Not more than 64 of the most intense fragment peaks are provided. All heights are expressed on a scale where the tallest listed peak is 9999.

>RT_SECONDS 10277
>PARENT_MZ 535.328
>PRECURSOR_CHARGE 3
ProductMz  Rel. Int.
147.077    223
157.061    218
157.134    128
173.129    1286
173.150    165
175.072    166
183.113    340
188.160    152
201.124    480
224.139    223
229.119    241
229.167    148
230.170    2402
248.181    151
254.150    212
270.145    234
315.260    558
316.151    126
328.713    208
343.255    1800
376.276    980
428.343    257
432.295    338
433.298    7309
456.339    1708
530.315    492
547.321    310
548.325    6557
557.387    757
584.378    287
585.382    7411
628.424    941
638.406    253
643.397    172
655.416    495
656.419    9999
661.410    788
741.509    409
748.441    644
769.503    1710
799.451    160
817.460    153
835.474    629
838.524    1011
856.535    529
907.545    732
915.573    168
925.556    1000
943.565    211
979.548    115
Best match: [TMT6plex]-LLEAISSLDGK[TMT6plex] [99%]
Mods: a TMT 6/10/11-plex tag on the N-terminus and a TMT 6/10/11-plex tag on K11 | Elemental formula: C66[13C]8H128N14[15N]2O22 | Share of listed intensity explained: 93% | Bonds covered: 10 of 10 | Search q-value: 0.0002 | Source protein: U3 small nucleolar RNA-associated protein 14 homolog A (UTP14A, Q9BVJ6) | Protein positions: 46-56 | Species: Homo sapiens | Measured neutral mass: 1602.962 Da
Marked peaks: 376.276 y1, 433.298 y2, 548.325 y3, 661.410 y4, 748.441 y5, 835.474 y6, 343.255 b1, 456.339 b2, 585.382 b3, 656.419 b4, 769.503 b5, 856.535 b6, 943.565 b7, 530.315 y3-H2O, 643.397 y4-H2O, 817.460 y6-H2O, 638.406 b4-H2O, 838.524 b6-H2O, 925.556 b7-H2O, 315.260 a1, 428.343 a2, 557.387 a3, 628.424 a4, 741.509 a5, 915.573 a7, 147.077 int. SS-CO, 157.061 int. SS-H2O, 173.129 int. IS-CO, 175.072 int. SS, 183.113 int. IS-H2O, 201.124 int. IS, 229.119 int. LD, 316.151 int. SLD, 230.170 whole tag

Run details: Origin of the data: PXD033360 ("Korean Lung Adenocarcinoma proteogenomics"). Organism of origin: Homo sapiens. Sample conditions: material: lung tissue; clinical group: never-smoker lung adenocarcinoma without EGFR or ALK alteration; extract: tryptic peptides, high-pH reversed-phase fraction, global proteome; fraction: 17. Protease for the digest: trypsin. Fragmentation: HCD; instrument: Q Exactive.